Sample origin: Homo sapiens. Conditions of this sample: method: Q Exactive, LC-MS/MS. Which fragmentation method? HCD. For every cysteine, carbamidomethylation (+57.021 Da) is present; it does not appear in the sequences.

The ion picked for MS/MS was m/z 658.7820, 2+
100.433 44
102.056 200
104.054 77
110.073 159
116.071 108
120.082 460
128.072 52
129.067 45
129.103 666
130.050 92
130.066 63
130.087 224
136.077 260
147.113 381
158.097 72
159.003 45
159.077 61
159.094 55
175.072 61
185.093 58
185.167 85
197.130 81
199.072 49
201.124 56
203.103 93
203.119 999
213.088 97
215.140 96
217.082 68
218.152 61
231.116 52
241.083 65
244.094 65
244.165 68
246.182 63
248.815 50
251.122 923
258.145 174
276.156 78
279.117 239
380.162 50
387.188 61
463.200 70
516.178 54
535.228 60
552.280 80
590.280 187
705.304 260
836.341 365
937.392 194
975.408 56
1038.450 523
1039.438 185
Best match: FMTTMDANEEK 99%
Modifications: none | Chemical formula: C54H85N13O21S2 | Theoretical neutral mass: 1315.5424 Da | Precursor mass error: +5.3 ppm | Intensity explained: 61% | Cleavages seen: 7 of 10 | Species: Homo sapiens | Observed mass: 1315.549 Da | Order not shown by the fragments: F1-M2, A7-E9
Fragment assignments:
102.056 immonium E
104.054 immonium M
120.082 immonium F
129.103 y1-H2O
130.087 y1-NH3
147.113 y1
185.093 internal TT-H2O
203.103 internal TT
244.094 internal NE
251.122 a2
258.145 y2-H2O
276.156 y2
279.117 b2
380.162 b3
387.188 y3-H2O
463.200 b4-H2O
590.280 y5
705.304 y6
836.341 y7
937.392 y8
1038.450 y9